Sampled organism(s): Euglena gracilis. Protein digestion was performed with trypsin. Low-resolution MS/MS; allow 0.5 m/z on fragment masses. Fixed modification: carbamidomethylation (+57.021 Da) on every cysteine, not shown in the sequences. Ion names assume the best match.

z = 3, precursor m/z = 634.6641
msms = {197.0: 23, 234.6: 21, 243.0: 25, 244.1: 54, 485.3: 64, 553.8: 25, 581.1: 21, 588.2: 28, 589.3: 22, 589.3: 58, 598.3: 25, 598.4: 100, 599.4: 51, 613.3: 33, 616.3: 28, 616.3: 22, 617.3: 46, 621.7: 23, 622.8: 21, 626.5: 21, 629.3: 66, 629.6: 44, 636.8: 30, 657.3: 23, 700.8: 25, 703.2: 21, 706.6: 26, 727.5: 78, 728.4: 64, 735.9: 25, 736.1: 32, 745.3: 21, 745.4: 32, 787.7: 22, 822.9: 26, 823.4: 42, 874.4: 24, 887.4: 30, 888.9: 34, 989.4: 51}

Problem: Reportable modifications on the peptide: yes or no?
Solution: No modifications to list.

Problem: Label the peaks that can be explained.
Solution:
y2 244.1
y4 485.3
b14+++ 553.8
b10++ 588.2
y5 598.4
y5 13C 599.4
b6 616.3
y6 727.5
b7 745.4
y14++ 823.4
b8 874.4
y15++ 887.4
b9 989.4

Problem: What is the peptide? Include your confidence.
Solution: KESGTLEEDWEILKPK
Match probability: 0.99

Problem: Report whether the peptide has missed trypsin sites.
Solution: 1, namely after K1.